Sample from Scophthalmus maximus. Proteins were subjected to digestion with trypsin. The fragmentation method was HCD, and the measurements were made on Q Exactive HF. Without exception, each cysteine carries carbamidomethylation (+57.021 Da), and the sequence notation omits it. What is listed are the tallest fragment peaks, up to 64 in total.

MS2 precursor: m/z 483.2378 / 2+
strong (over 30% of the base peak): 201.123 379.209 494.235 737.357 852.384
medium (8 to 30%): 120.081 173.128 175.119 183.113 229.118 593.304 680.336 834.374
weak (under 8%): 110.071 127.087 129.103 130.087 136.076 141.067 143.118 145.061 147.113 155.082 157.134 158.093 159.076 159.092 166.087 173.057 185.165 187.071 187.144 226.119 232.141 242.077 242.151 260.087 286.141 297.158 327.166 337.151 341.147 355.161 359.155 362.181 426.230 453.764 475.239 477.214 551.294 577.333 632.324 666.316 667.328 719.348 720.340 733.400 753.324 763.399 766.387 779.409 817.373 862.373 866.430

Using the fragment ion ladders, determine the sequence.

The uncharged mass of the precursor at m/z 483.2378 (2+) is 964.461 Da.

y ions in order from the C-terminus, measured from water plus a proton (19.018):
y1 175.119: +156.101 = R
y2 232.141: +57.022 = G
y3 379.209: +147.068 = F
y4 494.235: +115.026 = D
y5 593.304: +99.069 = V
y6 680.336: +87.032 = S
y7 737.357: +57.021 = G
y8 852.384: +115.027 = D
Remainder from the last y ion to MH+: 113.08 = L/I

b fragments, read from the N-terminus, starting with one proton (1.007):
b2 229.118: +228.111 = tentatively D + L/I, or E + V, or M + P, order unknown
b3 286.141: +57.023 = G

Peptide matched to the spectrum: LDGSVDFGR, computed mass 964.461 Da. The mass differences alone cannot distinguish L from I.

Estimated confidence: 99%
Peak assignments:
- y1, 175.119
- y2, 232.141
- y3, 379.209
- y4, 494.235
- y5, 593.304
- y5++, 297.158
- y6, 680.336
- y7, 737.357
- y8, 852.384
- b2, 229.118
- b3, 286.141
- y1-NH3, 158.093
- y3-NH3, 362.181
- y4-NH3, 477.214
- y7-H2O, 719.348
- y8-H2O, 834.374
- b4-H2O, 355.161
- a2, 201.123
- GS internal, 145.061
- DG internal, 173.057
- DGS-H2O internal, 242.077
- DGS internal, 260.087
- DGSV internal, 359.155
- immonium F, 120.081